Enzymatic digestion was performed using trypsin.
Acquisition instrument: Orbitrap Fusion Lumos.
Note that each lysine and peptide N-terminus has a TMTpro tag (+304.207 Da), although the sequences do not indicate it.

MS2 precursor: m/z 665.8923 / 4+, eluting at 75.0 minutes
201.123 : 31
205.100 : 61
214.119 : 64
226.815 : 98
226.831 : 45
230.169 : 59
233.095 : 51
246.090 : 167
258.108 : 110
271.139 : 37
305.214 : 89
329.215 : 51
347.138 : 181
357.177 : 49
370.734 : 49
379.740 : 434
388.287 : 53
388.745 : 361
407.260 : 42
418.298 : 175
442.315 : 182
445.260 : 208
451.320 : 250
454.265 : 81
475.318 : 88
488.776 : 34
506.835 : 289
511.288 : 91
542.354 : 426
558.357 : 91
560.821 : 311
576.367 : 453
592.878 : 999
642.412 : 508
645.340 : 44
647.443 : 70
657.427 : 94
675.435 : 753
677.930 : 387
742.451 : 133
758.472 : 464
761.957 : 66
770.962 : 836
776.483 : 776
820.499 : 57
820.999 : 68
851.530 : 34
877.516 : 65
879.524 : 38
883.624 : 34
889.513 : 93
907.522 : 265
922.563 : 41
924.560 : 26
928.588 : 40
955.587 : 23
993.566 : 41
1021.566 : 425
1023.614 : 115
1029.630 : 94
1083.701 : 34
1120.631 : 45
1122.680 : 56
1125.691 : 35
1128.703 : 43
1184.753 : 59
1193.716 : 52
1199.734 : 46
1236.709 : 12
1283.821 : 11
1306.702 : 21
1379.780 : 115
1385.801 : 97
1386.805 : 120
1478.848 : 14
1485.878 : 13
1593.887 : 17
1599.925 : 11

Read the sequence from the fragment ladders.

The precursor's neutral mass is 2659.540 Da, given m/z 665.8923 and charge 4+.

y ladder as read from the C-terminus, with water plus a proton (19.018) as the base:
y1 451.320: +432.302 = K(+304.21)
y2 883.624: +432.304 = K(+304.21)
y4 1083.701: +200.077 = maybe A + E, or C + P; order not shown
y5 1184.753: +101.052 = T
y6 1283.821: +99.068 = V
Gap between the last y ion and the whole peptide (MH+): 1376.73 = residues left unassigned

b series, N-terminal residue first, counted from a proton (1.007):
b1 418.298: +417.291 = L/I with the terminal +304.21
b2 475.318: +57.020 = G
b3 576.367: +101.049 = T
b4 675.435: +99.068 = V
b5 776.483: +101.048 = T
b6 907.522: +131.039 = M
b7 1021.566: +114.044 = N
b8 1120.631: +99.065 = V
b 1306.702: +186.071 = maybe W, or A + D, or E + G; order not shown

Between the cleavages of b 1306.702 and y 1283.821, by the precursor mass: 71.03 = A

The steps fix LGTVTMNV{186.071}AVT{200.077}KK, where a mass stands for residues that they leave open. L = Leu or Ile.

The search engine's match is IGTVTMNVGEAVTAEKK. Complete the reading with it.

Gap 186.071 -> GE (186.064)
Gap 200.077 -> AE (200.080)
Whole peptide: calculated 2659.540 Da, measured 2659.540.

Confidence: very strong
Annotation:
* 592.878 = y5++
* 770.962 = y9++
* 776.483 = b5
* 675.435 = b4
* 642.412 = y6++
* 758.472 = b5-H2O
* 576.367 = b3
* 542.354 = y4++
* 1021.566 = b7
* 677.930 = y7++
* 506.835 = y3++
* 907.522 = b6
* 451.320 = y1
* 442.315 = y2++
* 347.138 = int. TMN
* 418.298 = b1
* 246.090 = int. MN
* 742.451 = y8++
* 258.108 = int. GEA
* 657.427 = b4-H2O
* 889.513 = b6-H2O
* 558.357 = b3-H2O
* 305.214 = whole tag
* 475.318 = b2
* 647.443 = a4
* 820.999 = y10++ 13C
* 761.957 = y9-H2O++
* 877.516 = y11++
* 214.119 = int. NV
* 205.100 = int. TM-CO
* 1184.753 = y5
* 820.499 = y10++
* 233.095 = int. TM
* 357.177 = int. VGEA
* 1120.631 = b8
* 993.566 = y13++
* 879.524 = a6
* 271.139 = int. NVG
* 883.624 = y2
* 1083.701 = y4
* 201.123 = int. TV
* 1306.702 = b10
* 1283.821 = y6